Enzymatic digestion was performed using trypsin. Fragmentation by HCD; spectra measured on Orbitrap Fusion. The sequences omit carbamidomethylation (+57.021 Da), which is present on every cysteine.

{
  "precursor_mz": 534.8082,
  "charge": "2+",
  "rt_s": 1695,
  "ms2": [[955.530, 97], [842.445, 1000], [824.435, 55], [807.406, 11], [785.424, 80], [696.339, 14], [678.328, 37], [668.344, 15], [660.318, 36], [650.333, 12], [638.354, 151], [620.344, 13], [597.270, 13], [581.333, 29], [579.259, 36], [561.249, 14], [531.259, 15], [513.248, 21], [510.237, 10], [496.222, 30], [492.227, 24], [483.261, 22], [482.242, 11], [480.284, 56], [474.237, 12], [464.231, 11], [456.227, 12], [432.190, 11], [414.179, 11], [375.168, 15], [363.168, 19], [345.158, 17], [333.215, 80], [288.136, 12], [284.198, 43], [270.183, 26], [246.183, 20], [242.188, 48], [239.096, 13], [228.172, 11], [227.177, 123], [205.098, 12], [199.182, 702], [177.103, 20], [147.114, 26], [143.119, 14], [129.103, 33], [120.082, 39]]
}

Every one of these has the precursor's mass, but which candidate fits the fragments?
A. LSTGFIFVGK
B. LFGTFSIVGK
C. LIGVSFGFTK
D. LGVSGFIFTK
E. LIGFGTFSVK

E, i.e. LIGFGTFSVK. Count the b and y ions that match: 2 for A, 2 for B, 6 for C, 3 for D and 11 for E.

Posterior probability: 99%
Fragment ions:
mz,ion
120.082,Imm-F
129.103,y1-H2O
147.114,y1
177.103,internal GF-CO
199.182,a2
205.098,internal GF
227.177,b2
228.172,y2-H2O
246.183,y2
284.198,b3
333.215,y3
363.168,internal GFGT
480.284,y4
581.333,y5
620.344,y6-H2O
638.354,y6
785.424,y7
824.435,y8-H2O
842.445,y8
955.530,y9